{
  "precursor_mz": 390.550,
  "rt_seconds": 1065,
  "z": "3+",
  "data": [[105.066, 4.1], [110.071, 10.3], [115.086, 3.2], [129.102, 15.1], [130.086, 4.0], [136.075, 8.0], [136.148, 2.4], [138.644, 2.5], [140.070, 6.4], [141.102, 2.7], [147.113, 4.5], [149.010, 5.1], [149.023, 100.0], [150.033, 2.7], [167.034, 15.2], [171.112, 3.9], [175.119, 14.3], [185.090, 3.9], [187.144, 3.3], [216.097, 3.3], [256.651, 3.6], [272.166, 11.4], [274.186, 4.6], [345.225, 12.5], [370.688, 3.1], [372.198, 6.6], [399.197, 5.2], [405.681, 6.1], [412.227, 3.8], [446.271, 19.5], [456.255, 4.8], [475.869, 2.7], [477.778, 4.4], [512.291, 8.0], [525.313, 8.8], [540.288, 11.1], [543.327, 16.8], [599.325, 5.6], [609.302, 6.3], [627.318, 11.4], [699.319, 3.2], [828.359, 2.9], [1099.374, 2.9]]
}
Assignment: SQRPASPTAVR
P(correct): 99%
PTMs: none
Cleavages seen: 8 of 10
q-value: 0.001
Observed mass: 1168.628 Da
Termini: one end was not made by the enzyme
Residues whose order the peaks leave open: S1-Q2, P4-A5
Marked peaks:
* 175.119 = y1
* 216.097 = b2
* 272.166 = y5 2+
* 274.186 = y2
* 345.225 = y3
* 372.198 = b3
* 412.227 = internal-RPAS
* 446.271 = y4
* 477.778 = y9 2+
* 512.291 = a5
* 525.313 = y5-H2O
* 540.288 = b5
* 543.327 = y5
* 599.325 = a6
* 609.302 = b6-H2O
* 627.318 = b6

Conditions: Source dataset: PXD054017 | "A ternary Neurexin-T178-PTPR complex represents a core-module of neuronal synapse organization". The study's record names Mus musculus and Rattus norvegicus. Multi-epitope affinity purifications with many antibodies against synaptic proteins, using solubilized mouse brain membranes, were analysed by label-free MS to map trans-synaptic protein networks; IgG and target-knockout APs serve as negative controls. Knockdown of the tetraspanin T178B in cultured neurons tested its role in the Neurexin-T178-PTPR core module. The protein sample was treated with trypsin for digestion.